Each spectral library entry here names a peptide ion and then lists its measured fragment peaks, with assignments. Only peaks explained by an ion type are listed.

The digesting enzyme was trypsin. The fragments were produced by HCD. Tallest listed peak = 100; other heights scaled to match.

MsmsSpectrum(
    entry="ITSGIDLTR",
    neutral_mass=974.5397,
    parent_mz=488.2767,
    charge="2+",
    mz=[112.09, 158.09, 175.12, 187.14, 197.13, 215.14, 389.25, 504.28, 674.38, 761.42, 862.46],
    rel=[6, 16, 100, 10, 5, 11, 5, 5, 5, 23, 13],
    label=["immonium R-NH3", "y1-NH3", "y1", "a2", "b2-H2O", "b2", "y3", "y4", "y6", "y7", "y8"]
)
Posterior probability: 0.99

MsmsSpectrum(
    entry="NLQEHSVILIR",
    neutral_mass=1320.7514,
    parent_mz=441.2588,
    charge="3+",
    mz=[101.07, 102.06, 110.07, 175.12, 199.18, 200.14, 211.11, 225.10, 227.18, 228.13, 249.10, 267.11, 271.18, 288.20, 401.29, 410.26, 419.27, 474.78, 514.37, 538.81, 539.31, 613.44, 700.47, 837.53, 966.57],
    rel=[26, 11, 100, 69, 10, 79, 7, 9, 7, 10, 10, 12, 11, 26, 69, 15, 33, 10, 70, 26, 41, 33, 84, 38, 9],
    label=["immonium Q", "immonium E", "immonium H", "y1", "int. IL-CO", "a2", "b2-NH3", "int. HS", "int. IL", "b2", "int. EH-H2O", "int. EH", "y2-NH3", "y2", "y3", "y7-H2O++", "y7++", "y8-H2O++", "y4", "y9-H2O++", "y9-NH3++", "y5", "y6", "y7", "y8"]
)
Posterior probability: 0.99

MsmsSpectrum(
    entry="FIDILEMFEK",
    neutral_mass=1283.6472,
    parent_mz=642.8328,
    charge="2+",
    mz=[102.06, 104.05, 120.08, 129.10, 130.09, 147.11, 199.18, 201.12, 215.14, 227.18, 229.12, 233.17, 243.13, 258.15, 261.09, 261.16, 276.16, 277.12, 342.20, 356.22, 374.17, 376.19, 408.16, 423.22, 471.25, 554.26, 665.29, 683.31, 796.39, 909.48, 1024.50],
    rel=[10, 9, 100, 13, 6, 11, 4, 12, 5, 3, 10, 62, 12, 7, 2, 9, 6, 4, 8, 3, 4, 16, 3, 14, 12, 14, 3, 11, 15, 8, 33],
    label=["immonium E", "immonium M", "immonium F", "y1-H2O", "y1-NH3", "y1", "int. IL-CO", "int. ID-CO", "int. LE-CO", "int. IL", "int. ID", "a2", "int. LE", "y2-H2O", "int. EM", "b2", "y2", "int. FE", "int. IDI", "int. ILE", "int. LEM", "b3", "int. EMF", "y3", "int. DILE", "y4", "y5-H2O", "y5", "y6", "y7", "y8"]
)
Posterior probability: 0.99

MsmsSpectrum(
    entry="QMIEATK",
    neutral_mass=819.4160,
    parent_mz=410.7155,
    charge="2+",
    mz=[101.07, 101.11, 102.05, 104.05, 129.10, 130.09, 147.11, 173.09, 183.08, 201.09, 215.14, 217.14, 230.15, 232.11, 242.10, 243.08, 243.13, 245.13, 248.16, 260.11, 281.17, 284.12, 301.19, 302.14, 314.17, 319.20, 355.18, 356.16, 401.71, 430.23, 448.24, 484.22, 555.26, 561.32, 692.37],
    rel=[17, 6, 7, 8, 75, 50, 92, 10, 5, 6, 15, 10, 20, 14, 75, 9, 28, 6, 63, 7, 8, 8, 8, 5, 12, 86, 23, 15, 75, 53, 100, 52, 38, 79, 12],
    label=["a1", "immonium K", "immonium E", "immonium M", "y1-H2O", "y1-NH3", "y1", "int. AT", "int. EA-H2O", "int. EA", "int. IE-CO", "int. MI-CO", "y2-H2O", "a2", "b2-H2O", "b2-NH3", "int. IE", "int. MI", "y2", "b2", "y5++", "int. EAT-H2O", "y3-H2O", "int. EAT", "int. IEA", "y3", "b3-H2O", "b3-NH3", "p-H2O++", "y4-H2O", "y4", "b4-H2O", "b5-H2O", "y5", "y6"]
)
Posterior probability: 0.99

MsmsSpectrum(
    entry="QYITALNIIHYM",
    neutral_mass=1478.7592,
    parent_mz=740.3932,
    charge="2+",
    mz=[101.07, 110.07, 136.08, 145.10, 173.09, 197.13, 200.14, 215.14, 228.13, 251.15, 264.13, 273.14, 274.12, 275.10, 286.18, 292.13, 299.17, 301.13, 313.12, 341.22, 387.20, 388.19, 400.22, 405.21, 412.25, 414.21, 450.18, 478.28, 489.24, 559.29, 563.26, 575.32, 672.37, 786.42, 790.39, 899.50, 903.48, 974.51, 1012.58, 1075.56, 1188.65],
    rel=[11, 100, 42, 7, 9, 9, 9, 12, 20, 27, 93, 20, 37, 10, 7, 42, 11, 42, 17, 15, 10, 12, 11, 24, 9, 12, 90, 11, 15, 11, 21, 10, 7, 27, 15, 24, 14, 14, 22, 27, 17],
    label=["a1", "immonium H", "immonium Y", "int. TA-CO", "int. TA", "int. IT-H2O", "int. LN-CO", "int. IT", "int. LN", "int. IH", "a2", "int. HY-CO", "b2-H2O", "b2-NH3", "int. ITA", "b2", "int. ALN", "int. HY", "y2", "int. LNI", "b3-H2O", "b3-NH3", "int. TALN", "b3", "int. ALNI", "int. IHY", "y3", "int. NIIH", "b4-NH3", "b5-H2O", "y4", "b10-H2O++", "b6-H2O", "b7-H2O", "y6", "b8-H2O", "y7", "y8", "b9-H2O", "y9", "y10"]
)
Posterior probability: 0.90